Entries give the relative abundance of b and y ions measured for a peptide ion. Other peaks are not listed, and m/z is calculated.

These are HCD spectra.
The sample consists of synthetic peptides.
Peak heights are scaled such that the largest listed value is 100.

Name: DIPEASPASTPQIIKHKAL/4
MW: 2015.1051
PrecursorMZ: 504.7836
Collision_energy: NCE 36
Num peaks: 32
132.102 18 y1+
203.139 10 y2+
229.118 52 b2+
298.698 2 y5++
326.171 1 b3+
331.234 24 y3+
349.894 7 y9+++
355.240 3 y6++
383.577 2 y10+++
411.782 2 y7++
455.214 2 b4+
468.293 27 y4+
468.617 19 y13+++
475.811 5 y8++
524.337 100 y9++
526.251 3 b5+
574.861 12 y10++
596.388 17 y5+
596.672 13 y17+++
613.283 3 b6+
618.377 22 y11++
634.367 1 y18+++
653.896 9 y12++
702.422 28 y13++
709.472 12 y6+
745.938 8 y14++
781.457 10 y15++
822.556 8 y7+
845.978 3 y16++
950.615 3 y8+
1047.667 17 y9+
1148.715 1 y10+

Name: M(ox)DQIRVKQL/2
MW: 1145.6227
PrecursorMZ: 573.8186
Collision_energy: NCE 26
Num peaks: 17
132.102 1 y1+
260.160 36 y2+
263.070 10 b2+
388.255 13 y3+
391.128 12 b3+
442.787 20 y7++
444.242 15 b7++
487.324 5 y4+
504.212 7 b4+
508.271 100 b8++
643.425 20 y5+
660.313 10 b5+
756.509 14 y6+
759.382 18 b6+
884.568 12 y7+
887.477 87 b7+
999.595 6 y8+

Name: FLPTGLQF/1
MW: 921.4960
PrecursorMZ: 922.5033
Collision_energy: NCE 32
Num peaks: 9
261.160 7 b2+
294.145 20 y2+
407.229 2 y3+
516.282 18 b5+
565.298 3 y5+
629.366 14 b6+
662.351 100 y6+
757.424 3 b7+
775.435 9 y7+